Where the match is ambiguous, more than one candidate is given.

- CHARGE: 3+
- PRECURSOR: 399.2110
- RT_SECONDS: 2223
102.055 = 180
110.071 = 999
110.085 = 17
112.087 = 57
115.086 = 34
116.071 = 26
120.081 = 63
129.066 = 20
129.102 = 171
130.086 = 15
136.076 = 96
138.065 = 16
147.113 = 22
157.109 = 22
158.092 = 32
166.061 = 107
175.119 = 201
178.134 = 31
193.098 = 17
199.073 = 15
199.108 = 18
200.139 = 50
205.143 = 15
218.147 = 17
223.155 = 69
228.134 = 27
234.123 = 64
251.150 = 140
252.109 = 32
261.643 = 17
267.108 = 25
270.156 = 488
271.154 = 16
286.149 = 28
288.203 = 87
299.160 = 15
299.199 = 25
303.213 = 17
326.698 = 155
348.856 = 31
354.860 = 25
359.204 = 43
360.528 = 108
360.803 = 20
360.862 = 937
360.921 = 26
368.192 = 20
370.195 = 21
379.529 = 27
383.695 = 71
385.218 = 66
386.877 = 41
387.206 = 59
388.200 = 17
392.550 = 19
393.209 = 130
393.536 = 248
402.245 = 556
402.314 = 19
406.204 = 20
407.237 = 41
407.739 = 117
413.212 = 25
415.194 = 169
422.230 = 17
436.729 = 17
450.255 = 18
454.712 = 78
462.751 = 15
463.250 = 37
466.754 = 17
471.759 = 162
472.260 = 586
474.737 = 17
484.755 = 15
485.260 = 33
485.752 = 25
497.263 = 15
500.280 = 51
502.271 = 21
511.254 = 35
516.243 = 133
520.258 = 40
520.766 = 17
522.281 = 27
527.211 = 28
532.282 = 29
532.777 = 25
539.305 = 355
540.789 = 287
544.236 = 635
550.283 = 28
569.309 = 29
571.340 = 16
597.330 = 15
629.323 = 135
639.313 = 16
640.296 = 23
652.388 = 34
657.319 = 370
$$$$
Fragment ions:
Imm-E: 102.055
Imm-H: 110.071
Imm-R-17: 112.087
y1-18: 157.109
y1-17: 158.092
y1: 175.119
int NL-28: 200.139
int LH-28: 223.155
int NL: 228.134
int LH: 251.150
int HN: 252.109
y4-17^2: 261.643
y4^2: 270.156
b2: 286.149
y2: 288.203
y5^2: 326.698
y3-17: 385.218
p-18^3: 393.209
p-17^3: 393.536
y3: 402.245
b3: 415.194
b7^2: 454.712
b8^2: 511.254
a4: 516.243
y8^2: 520.258
y4-17: 522.281
b4-17: 527.211
y4: 539.305
b4: 544.236
a5: 629.323
b5-18: 639.313
b5-17: 640.296
y5: 652.388
b5: 657.319
Best hit: REEELHNLR
ID confidence: very strong
Modifications: none
Calculated monoisotopic mass: 1194.6105 Da
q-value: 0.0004

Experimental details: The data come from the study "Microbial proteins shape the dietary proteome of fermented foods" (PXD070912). Bead-beating lysis in 5% SDS, S-Trap digestion with trypsin, 1 µg peptides on 75 cm PepMap C18 nanoLC, 140 min gradient, Orbitrap Exploris 480 DDA top-15. Conditions of this sample: material: tempeh; extract: SDS lysate, S-Trap tryptic peptides. The protease here was trypsin. Run on Orbitrap Exploris 480, fragmented with HCD.